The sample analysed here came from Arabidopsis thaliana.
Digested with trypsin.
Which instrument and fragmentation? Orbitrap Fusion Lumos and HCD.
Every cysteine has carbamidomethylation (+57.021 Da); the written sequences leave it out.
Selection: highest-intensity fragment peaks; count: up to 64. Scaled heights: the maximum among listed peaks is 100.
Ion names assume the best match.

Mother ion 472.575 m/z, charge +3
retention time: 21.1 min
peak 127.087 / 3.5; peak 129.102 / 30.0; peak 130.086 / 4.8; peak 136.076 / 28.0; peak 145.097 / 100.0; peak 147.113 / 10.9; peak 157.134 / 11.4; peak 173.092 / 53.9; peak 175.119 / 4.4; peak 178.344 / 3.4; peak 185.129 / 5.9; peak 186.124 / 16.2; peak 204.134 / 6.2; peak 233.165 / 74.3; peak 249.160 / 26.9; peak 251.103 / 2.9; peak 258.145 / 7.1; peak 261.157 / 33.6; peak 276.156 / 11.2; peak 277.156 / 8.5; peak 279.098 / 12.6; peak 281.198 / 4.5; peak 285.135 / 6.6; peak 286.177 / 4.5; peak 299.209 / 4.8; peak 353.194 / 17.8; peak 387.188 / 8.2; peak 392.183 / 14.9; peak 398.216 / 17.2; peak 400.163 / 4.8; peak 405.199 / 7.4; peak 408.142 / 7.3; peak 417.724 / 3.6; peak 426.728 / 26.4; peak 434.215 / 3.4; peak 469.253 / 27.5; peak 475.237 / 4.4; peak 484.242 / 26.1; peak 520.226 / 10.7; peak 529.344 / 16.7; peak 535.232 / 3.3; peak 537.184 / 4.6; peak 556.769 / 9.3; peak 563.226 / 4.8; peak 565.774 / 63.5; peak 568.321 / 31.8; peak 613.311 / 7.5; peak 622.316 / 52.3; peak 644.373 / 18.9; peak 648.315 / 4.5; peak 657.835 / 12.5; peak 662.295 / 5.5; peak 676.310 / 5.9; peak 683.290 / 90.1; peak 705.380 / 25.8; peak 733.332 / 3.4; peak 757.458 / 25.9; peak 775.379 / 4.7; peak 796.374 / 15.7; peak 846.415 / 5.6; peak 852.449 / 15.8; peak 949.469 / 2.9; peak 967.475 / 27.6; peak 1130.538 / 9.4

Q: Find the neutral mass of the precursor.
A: With 1.00728 as the proton mass, (m/z − 1.00728) × 3 = 1414.703 Da.

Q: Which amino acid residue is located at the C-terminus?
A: Lysine, K.

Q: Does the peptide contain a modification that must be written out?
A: No, none to report.

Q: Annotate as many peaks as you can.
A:
147.113	y1 +K
204.134	y2 +G
261.157	y3 +G
398.216	y4 +H
469.253	y5 +A
568.321	y6 +V
705.380	y7 +H
353.194	y7++
852.449	y8 +F
426.728	y8++
967.475	y9 +D
484.242	y9++
1130.538	y10 +Y
565.774	y10++
622.316	y11++ +L
657.835	y12++ +A
173.092	b2 +TA
286.177	b3 +L
129.102	y1-H2O
130.086	y1-NH3
186.124	y2-H2O
949.469	y9-H2O
475.237	y9-H2O++
556.769	y10-H2O++
613.311	y11-H2O++
145.097	a2
157.134	AL-CO internal
185.129	AL internal
249.160	LY-CO internal
251.103	YD-CO internal
277.156	LY internal
279.098	YD internal
285.135	FH internal
392.183	LYD internal
400.163	DFH internal
563.226	YDFH internal
136.076	immonium Y

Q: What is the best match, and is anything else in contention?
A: TALYDFHVAHGGK
Confidence in the match: 99%
Other contenders: none in contention
Probably co-isolated: FIYDEEK, 2+, precursor 472.22. Ions: y2 276.156, y3 405.199, y4 520.226, y5 683.290, y6 796.374